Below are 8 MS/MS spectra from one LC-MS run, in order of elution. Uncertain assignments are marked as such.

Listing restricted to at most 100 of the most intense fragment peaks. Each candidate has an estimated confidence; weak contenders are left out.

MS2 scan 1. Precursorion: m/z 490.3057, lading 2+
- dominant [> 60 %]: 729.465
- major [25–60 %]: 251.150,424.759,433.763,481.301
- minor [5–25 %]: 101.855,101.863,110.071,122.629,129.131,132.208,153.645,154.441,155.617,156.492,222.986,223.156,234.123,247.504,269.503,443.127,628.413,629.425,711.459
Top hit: LHTLQVIR
Confidence: high, 90%
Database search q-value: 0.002 | Protein match: Histidine--tRNA ligase (hisS, A0A0D8FTV4)
Peak labels:
729.47 → y6
481.30 → p-H2O++
251.15 → b2
433.76 → y7++
424.76 → y7-H2O++
628.41 → y5
711.46 → y6-H2O
223.16 → a2
110.07 → immonium H

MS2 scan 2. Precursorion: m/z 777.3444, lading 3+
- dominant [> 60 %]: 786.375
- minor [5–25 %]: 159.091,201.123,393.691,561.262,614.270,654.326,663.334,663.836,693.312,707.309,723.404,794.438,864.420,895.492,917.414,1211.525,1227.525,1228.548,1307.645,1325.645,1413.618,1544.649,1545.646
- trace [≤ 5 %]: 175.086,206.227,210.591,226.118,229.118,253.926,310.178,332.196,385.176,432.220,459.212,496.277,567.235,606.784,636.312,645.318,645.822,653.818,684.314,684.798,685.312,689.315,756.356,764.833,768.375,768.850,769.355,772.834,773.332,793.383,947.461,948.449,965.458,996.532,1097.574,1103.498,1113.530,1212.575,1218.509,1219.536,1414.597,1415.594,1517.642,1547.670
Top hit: IGEVHEGAATM[Oxidation]DWMPQEQER
Confidence: very high, 99%
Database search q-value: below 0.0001 | Protein match: Elongation factor G (fusA2, A0A0D8FXL9)
Peak labels:
786.38 → y6
917.41 → y7
393.69 → y6++
201.12 → EV-CO internal
1227.53 → b12
614.27 → b12++
1545.65 → b14 isotope
707.31 → b13++
864.42 → b9
1544.65 → b14
159.09 → immonium W
561.26 → y4
1413.62 → b13
1103.50 → y8
459.21 → y7++
773.33 → b14++ isotope
1218.51 → y9
772.83 → b14++
947.46 → b10-H2O
229.12 → EV internal
793.38 → b8
965.46 → b10
689.32 → y5
769.36 → y6-NH3
432.22 → y3
385.18 → y6-NH3++
226.12 → PQ internal

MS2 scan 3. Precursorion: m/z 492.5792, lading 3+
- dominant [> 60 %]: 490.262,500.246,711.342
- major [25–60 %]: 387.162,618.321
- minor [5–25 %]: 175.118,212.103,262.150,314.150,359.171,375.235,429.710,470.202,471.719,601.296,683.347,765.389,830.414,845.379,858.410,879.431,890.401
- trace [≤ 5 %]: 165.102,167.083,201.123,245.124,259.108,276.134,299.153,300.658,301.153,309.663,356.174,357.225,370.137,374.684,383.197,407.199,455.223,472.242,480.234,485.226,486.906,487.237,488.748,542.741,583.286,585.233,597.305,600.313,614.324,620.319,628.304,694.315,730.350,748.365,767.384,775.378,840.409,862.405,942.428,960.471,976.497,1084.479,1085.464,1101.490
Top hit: RDDLPNFQDISR
Confidence: very high, 99%
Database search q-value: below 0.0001 | Protein match: Aspartyl/asparaginyl beta-hydroxylase (FEAC_21390, A0A0D8FS92)
Peak labels:
500.25 → b4
711.34 → b6
490.26 → y4
618.32 → y5
387.16 → b3
765.39 → y6
375.24 → y3
601.30 → y5-NH3
858.41 → b7
262.15 → y2
359.17 → a3
212.10 → PN internal
879.43 → y7
830.41 → a7
683.35 → a6
175.12 → y1
429.71 → b7++
487.24 → p-NH3+++ isotope
862.41 → y7-NH3
299.15 → b5++
383.20 → y6++
300.66 → y5-H2O++
488.75 → y8++
245.12 → y2-NH3
600.31 → y5-H2O
486.91 → p-NH3+++
480.23 → y8-NH3++
276.13 → FQ internal
694.32 → b6-NH3
374.68 → y6-NH3++
1084.48 → b9-NH3
301.15 → y5-NH3++
356.17 → b6++
1101.49 → b9
748.37 → y6-NH3
485.23 → b8-NH3++
542.74 → b9-NH3++
201.12 → IS internal
309.66 → y5++
357.23 → y3-H2O
370.14 → b3-NH3
597.31 → b5

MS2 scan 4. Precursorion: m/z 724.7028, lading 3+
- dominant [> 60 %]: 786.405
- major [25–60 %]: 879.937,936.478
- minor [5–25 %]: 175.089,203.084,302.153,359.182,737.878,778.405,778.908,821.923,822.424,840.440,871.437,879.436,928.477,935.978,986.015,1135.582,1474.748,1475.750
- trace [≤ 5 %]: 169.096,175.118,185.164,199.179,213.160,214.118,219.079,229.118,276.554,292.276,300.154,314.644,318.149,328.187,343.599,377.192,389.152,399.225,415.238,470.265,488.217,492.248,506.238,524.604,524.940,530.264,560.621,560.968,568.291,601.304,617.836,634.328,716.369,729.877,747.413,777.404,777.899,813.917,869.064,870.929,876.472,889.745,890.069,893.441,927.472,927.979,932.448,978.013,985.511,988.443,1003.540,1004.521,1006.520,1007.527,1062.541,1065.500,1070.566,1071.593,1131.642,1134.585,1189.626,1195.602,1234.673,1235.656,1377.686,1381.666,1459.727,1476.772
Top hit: MAVLDAPPGMSVQQIKEW[Oxidation]R
Confidence: very high, 99%
Protein match: Phage tail sheath protein (FEAC_28460, A0A0D8FR14)
Peak labels:
786.41 → y13++
936.48 → y16++ isotope
879.94 → y15++ isotope
822.42 → y14++ isotope
879.44 → y15++
203.08 → b2
302.15 → b3
821.92 → y14++
935.98 → y16++
737.88 → y12++
1475.75 → y12 isotope
1474.75 → y12
359.18 → y2-H2O
928.48 → y16-NH3++ 2nd isotope
986.02 → y17++ isotope
175.09 → a2
985.51 → y17++
530.26 → b5
1189.63 → y9
777.90 → y13-NH3++
927.98 → y16-NH3++ isotope
318.15 → MSV internal
1003.54 → y7
747.41 → y5
185.16 → VL-CO internal
601.30 → b6
328.19 → VLD internal
777.40 → b8-H2O
634.33 → y4
870.93 → y15-NH3++
927.47 → y16-NH3++
377.19 → y2
506.24 → y3
213.16 → VL internal
219.08 → MS internal
1377.69 → y11
415.24 → b4
399.23 → AVLD internal
300.15 → LDA internal
175.12 → y1
169.10 → AP internal
229.12 → LD internal

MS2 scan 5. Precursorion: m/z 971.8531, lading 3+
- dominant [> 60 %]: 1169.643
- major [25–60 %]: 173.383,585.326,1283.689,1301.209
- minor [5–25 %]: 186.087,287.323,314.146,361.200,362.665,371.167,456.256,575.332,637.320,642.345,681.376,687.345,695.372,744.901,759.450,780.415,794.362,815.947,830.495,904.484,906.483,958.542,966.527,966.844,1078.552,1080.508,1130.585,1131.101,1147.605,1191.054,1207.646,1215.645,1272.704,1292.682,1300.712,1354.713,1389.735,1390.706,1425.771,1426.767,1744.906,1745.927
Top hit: NAQGIGISNGGHALVVAANPNQAAITLWR
Confidence: very high, 99%
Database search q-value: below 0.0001 | Protein match: Lipoprotein LpqB (FEAC_19450, A0A0D8FST7)
Peak labels:
1169.64 → y10
1283.69 → y11
1301.21 → y26++ isotope
585.33 → y10++
1354.71 → y12
1426.77 → y13 isotope
759.45 → y6
830.50 → y7
1389.74 → b15
575.33 → y4
1215.65 → y24++
744.90 → b16++
780.42 → b17++
637.32 → b7-NH3
1425.77 → y13
1744.91 → b19
958.54 → y8
371.17 → b4
1078.55 → y21-NH3++
695.37 → b15++
1300.71 → y26++
642.35 → y11++
314.15 → b3
1130.59 → y22++
815.95 → b18++
361.20 → y2
186.09 → b2

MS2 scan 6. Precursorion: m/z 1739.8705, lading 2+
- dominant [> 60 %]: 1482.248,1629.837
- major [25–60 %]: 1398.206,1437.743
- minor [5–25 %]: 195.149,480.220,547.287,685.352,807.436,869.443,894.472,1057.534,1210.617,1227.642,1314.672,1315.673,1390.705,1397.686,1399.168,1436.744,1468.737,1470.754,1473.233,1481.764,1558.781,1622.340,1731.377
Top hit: TSLSQPAPSPTAANLPDTTASGVSAVYSFLNSQAK
Confidence: high, 90%
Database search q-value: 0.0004 | Protein match: Bacterial extracellular solute-binding protein (FEAC_09250, A0A0D8FVB3)
Peak labels:
1437.74 → b15 isotope
1057.53 → y9
1481.76 → y30++
1436.74 → b15
894.47 → y8
1315.67 → y12 isotope
685.35 → b7
1470.75 → y14
869.44 → b9
1397.69 → y28++
807.44 → y7
1473.23 → y30-NH3++
1314.67 → y12
1731.38 → p-NH3++
1210.62 → y11-NH3
1227.64 → y11
547.29 → y5

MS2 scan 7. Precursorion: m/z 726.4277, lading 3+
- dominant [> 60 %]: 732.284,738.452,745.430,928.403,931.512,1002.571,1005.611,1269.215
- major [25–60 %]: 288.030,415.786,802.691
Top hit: VILGQGAVPLGVAASVVEAWIK
Confidence: low, 60%
Peak labels:
1005.61 → b11
931.51 → y8
1002.57 → y9
745.43 → y6
738.45 → b8

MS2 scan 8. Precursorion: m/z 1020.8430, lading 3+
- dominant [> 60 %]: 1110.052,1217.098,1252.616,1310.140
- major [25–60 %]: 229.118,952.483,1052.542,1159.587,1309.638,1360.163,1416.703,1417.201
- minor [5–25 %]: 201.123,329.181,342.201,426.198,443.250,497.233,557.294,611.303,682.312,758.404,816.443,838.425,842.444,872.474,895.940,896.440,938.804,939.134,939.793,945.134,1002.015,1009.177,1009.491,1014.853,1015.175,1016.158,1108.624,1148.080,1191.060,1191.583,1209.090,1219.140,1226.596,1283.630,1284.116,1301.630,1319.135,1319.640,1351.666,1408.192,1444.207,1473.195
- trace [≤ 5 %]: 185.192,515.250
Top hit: VELTNADVDTVIDSIREQMATLNEVER
Confidence: very high, 99%
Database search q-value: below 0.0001 | Protein match: Trigger factor (tig, A0A0D8FY46)
Peak labels:
1310.14 → y23++ isotope
1217.10 → y21++
1110.05 → y19++
1252.62 → y22++
1360.16 → y24++
1417.20 → y25++ isotope
1309.64 → y23++
1159.59 → y20++
229.12 → b2
1052.54 → y18++
1416.70 → y25++
952.48 → y16++
1015.18 → p-NH3+++
896.44 → y15++ isotope
838.43 → y14++
342.20 → b3
1002.02 → y17++
201.12 → a2
895.94 → y15++
1408.19 → y25-NH3++
611.30 → b6-NH3
443.25 → b4
557.29 → b5
329.18 → LTN internal
842.44 → y7-H2O
515.25 → y4-NH3

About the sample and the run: The sample is from Ferrimicrobium acidiphilum DSM 19497. Experimental condition: strain: DSM 19497; material: cells. Digestion of the proteins employed trypsin. How were the spectra acquired? On Orbitrap Fusion, using HCD.